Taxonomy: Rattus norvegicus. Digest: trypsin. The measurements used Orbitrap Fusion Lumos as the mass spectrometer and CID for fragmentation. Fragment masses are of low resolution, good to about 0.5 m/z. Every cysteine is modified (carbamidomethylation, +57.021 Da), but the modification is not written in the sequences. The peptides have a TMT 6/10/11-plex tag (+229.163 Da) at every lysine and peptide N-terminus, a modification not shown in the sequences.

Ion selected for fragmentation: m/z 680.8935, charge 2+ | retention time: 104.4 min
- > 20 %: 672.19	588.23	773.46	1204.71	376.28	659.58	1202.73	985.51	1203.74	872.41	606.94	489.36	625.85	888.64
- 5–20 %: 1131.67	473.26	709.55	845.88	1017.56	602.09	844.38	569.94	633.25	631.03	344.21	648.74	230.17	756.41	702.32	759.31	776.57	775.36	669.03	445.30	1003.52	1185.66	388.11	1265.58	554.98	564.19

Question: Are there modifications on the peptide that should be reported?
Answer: No, there is none to report.

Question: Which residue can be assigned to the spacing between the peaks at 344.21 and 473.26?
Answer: The residue mass of glutamate (E) is 129.04, which matches the gap of 129.05.

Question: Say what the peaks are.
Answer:
mz,ion
344.21,b1
376.28,y1
445.30,a2
473.26,b2
489.36,y2
588.23,b3
659.58,y4
672.19,precursor-H2O²⁺
702.32,b4
756.41,y5-NH3
759.31,b5
773.46,y5
872.41,b6
888.64,y6
985.51,b7
1017.56,y7

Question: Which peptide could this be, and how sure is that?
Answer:
1. NEDNGIIK 99%

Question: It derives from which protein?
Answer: Large ribosomal subunit protein uL4 (Rpl4, P50878), residues 212 to 219; number of other genes with the same peptide: 2.

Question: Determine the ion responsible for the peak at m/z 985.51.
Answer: The ion b7 gives the peak at m/z 985.51; it corresponds to the first 7 residues (NEDNGII), charge 1+.